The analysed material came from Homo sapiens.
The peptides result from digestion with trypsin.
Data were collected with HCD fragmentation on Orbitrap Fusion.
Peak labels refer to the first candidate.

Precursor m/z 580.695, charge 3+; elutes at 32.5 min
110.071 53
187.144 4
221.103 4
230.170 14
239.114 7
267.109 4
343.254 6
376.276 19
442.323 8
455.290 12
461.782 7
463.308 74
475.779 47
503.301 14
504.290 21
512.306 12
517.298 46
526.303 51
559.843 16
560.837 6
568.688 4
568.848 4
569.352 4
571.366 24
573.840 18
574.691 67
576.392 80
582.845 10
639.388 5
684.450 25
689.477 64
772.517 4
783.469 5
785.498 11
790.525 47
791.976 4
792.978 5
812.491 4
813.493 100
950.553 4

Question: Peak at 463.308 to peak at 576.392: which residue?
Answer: The peaks are 113.084 apart, matching leucine or isoleucine (L/I) with residue mass 113.084.

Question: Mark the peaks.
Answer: y1 +K[TMT6plex] (376.28) | y2 +S (463.31) | y3 +L (576.39) | y4 +L (689.48) | y5 +T (790.53) | b1 +[TMT6plex]-L (343.25) | b2 +V (442.32) | b3 +E (571.37) | b4 +L (684.45) | b5 +E (813.49) | b6 +H (950.55) | b6 2+ (475.78) | b7 2+ +T (526.30) | b8 2+ +L (582.85) | b9 2+ +L (639.39) | y5-H2O (772.52) | y6-H2O 2+ (455.29) | b7-H2O 2+ (517.30) | b8-H2O 2+ (573.84) | a5 (785.50) | parent-H2O 3+ (574.69) | internal-HT-H2O (221.10) | internal-HT (239.11) | internal-EH (267.11) | immonium H (110.07) | cleaved tag (230.17)

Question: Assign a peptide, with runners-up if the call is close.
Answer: [TMT6plex]-LVELEHTLLSK[TMT6plex], almost certain

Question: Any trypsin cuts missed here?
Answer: None present.

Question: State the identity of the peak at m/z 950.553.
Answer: The ion observed at m/z 950.553 is b6. It represents the first 6 residues (LVELEH), charge 1+.

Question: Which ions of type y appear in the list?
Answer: y1, y2, y3, y4 and y5.

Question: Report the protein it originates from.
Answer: Kita-kyushu lung cancer antigen 1 (CT83, Q5H943), residues 91 to 101.